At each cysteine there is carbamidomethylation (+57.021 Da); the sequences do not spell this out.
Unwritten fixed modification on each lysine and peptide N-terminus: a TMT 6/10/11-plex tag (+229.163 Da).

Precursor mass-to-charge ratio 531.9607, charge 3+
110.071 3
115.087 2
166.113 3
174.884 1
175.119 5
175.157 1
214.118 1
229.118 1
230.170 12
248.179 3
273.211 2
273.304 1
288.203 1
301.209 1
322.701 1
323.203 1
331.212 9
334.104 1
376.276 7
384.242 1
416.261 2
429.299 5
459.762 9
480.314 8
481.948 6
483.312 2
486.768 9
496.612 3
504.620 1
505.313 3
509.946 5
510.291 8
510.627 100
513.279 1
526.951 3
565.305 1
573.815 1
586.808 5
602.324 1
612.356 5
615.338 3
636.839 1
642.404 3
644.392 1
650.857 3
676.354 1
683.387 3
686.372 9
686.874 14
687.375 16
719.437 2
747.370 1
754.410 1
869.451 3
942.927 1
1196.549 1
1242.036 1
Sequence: AM[Oxidation]VEAADREK (prob. 90%)
PTMs: oxidation on M2 | Cleavages seen: 6 of 9 | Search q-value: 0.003 | Taxon: Gallus gallus
Ions assigned: precursor-CH4SO^3+ (510.627); cleaved tag (230.170); y6^2+ (459.762); y3^2+ (331.212); y1 (376.276); b4-CH4SO (612.356); y2 (505.313); b5-CH4SO (683.387); b7-CH4SO (869.451); b3-CH4SO (483.312); a1 (273.211); y8-NH3^2+ (565.305); b2-CH4SO (384.242); b4 (676.354); y8^2+ (573.815); y3-NH3 (644.392); b1 (301.209); y3-NH3^2+ (322.701)

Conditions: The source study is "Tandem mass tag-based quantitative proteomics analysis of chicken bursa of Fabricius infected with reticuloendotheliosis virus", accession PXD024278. Sample organism: Gallus gallus. Sample conditions: strain: specific-pathogen-free chicken; material: bursa of Fabricius; fraction: 5. Proteins were cut into peptides with trypsin. Mass spectrometer Q Exactive Plus, fragmentation HCD.